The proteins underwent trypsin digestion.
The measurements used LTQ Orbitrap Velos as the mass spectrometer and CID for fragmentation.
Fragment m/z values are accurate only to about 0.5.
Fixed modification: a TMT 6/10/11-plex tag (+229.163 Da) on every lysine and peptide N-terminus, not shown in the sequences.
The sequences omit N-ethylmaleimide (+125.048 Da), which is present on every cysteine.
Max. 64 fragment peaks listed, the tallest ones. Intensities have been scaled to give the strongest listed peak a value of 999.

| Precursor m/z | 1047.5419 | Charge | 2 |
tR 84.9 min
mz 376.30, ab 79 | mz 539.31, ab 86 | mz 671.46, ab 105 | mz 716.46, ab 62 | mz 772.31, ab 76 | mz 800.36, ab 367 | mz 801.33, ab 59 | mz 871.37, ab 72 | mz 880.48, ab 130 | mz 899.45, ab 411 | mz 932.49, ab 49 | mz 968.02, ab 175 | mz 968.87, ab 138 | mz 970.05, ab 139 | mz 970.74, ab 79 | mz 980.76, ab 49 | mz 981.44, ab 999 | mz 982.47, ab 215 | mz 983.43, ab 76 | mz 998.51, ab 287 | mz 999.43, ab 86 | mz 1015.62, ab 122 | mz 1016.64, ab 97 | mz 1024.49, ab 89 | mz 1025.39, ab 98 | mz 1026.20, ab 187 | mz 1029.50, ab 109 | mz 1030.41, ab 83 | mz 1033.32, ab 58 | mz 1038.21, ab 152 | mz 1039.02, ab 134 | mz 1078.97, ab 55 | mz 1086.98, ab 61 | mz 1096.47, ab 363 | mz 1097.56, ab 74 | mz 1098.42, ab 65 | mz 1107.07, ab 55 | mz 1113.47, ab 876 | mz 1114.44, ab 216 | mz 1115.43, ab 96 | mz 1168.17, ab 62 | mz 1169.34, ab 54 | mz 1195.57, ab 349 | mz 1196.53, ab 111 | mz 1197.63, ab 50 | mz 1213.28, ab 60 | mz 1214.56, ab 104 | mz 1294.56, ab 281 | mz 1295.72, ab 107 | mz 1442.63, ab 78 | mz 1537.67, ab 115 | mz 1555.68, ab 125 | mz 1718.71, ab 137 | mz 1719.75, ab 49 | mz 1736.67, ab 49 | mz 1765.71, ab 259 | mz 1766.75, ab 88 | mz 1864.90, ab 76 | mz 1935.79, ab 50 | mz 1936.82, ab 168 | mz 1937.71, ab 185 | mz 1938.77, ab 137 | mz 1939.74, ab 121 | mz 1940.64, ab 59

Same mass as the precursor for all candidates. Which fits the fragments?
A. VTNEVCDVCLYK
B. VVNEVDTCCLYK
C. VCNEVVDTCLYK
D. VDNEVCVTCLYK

C, VCNEVVDTCLYK. Matching b and y ions: 10 for A, 9 for B, 18 for C and 10 for D.

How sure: very high, 99%
Interpreted peaks:
m/z 376.30: y1
m/z 539.31: y2
m/z 671.46: b3
m/z 772.31: a4
m/z 800.36: b4
m/z 801.33: b4 isotope
m/z 871.37: a5
m/z 880.48: y4
m/z 899.45: b5
m/z 981.44: y5
m/z 982.47: y5 isotope
m/z 998.51: b6
m/z 999.43: b6 isotope
m/z 1096.47: y6
m/z 1097.56: y6 isotope
m/z 1113.47: b7
m/z 1114.44: b7 isotope
m/z 1195.57: y7
m/z 1214.56: b8
m/z 1294.56: y8
m/z 1295.72: y8 isotope
m/z 1442.63: b9
m/z 1537.67: y10 or b10-H2O
m/z 1555.68: b10
m/z 1718.71: b11
m/z 1719.75: b11 isotope
m/z 1765.71: y11
m/z 1766.75: y11 isotope